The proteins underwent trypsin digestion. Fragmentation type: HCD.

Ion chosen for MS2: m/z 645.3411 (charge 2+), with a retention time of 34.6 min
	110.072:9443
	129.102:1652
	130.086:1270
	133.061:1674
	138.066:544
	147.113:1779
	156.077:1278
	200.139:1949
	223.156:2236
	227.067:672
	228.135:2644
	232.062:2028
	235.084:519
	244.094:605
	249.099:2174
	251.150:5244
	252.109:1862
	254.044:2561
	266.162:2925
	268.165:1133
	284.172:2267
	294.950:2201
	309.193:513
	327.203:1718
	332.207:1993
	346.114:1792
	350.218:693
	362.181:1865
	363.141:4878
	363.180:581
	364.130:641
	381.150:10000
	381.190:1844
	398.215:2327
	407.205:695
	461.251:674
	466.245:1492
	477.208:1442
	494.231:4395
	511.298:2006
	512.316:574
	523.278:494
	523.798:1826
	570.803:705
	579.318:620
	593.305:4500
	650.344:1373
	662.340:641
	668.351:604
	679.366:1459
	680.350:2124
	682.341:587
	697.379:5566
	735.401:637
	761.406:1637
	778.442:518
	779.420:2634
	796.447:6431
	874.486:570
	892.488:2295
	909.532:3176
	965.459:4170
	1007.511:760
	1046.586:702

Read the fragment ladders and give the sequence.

Precursor record: m/z 645.3411 | charge 2+ | neutral mass 1288.668 Da.

y ions in order from the C-terminus, measured from water plus a proton (19.018):
y1 147.113: +128.095 = K
y2 284.172: +137.059 = H
y3 398.215: +114.043 = N
y4 511.298: +113.083 = L/I
y5 697.379: +186.081 = W
y6 796.447: +99.068 = V
y7 909.532: +113.085 = L/I
y8 1046.586: +137.054 = H
Remainder from the last y ion to MH+: 243.09 = possibly D + Q, or E + N, or G + W (order not shown)

With a proton (1.007) as the starting point, the b ladder from the N-terminus reads:
b2 244.094: +243.087 = possibly D + Q, or E + N, or G + W (order not shown)
b3 381.150: +137.056 = H
b4 494.231: +113.081 = L/I
b5 593.305: +99.074 = V

Combined: <gap 243.087>HLVWLNHK. These steps give only the mass of each gap. L is written for L/I.

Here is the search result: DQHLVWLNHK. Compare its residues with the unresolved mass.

Gap 243.087 -> DQ (243.086)
Whole peptide: calculated 1288.668 Da, measured 1288.668.

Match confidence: high
Annotated peaks: y1 +K at 147.113 | y2 +H at 284.172 | y3 +N at 398.215 | y4 +L at 511.298 | y5 +W at 697.379 | y6 +V at 796.447 | y7 +L at 909.532 | y8 +H at 1046.586 | y8++ at 523.798 | b2 +DQ at 244.094 | b3 +H at 381.150 | b4 +L at 494.231 | b5 +V at 593.305 | y1-H2O at 129.102 | y1-NH3 at 130.086 | y2-H2O at 266.162 | y3-NH3 at 381.190 | y5-NH3 at 680.350 | y6-NH3 at 779.420 | y9-NH3++ at 579.318 | b2-NH3 at 227.067 | b3-H2O at 363.141 | b4-NH3 at 477.208 | a4 at 466.245 | int. LN-CO at 200.139 | int. HL-CO at 223.156 | int. LN at 228.135 | int. HL at 251.150 | int. NH at 252.109 | int. HLV at 350.218 | Imm-H at 110.072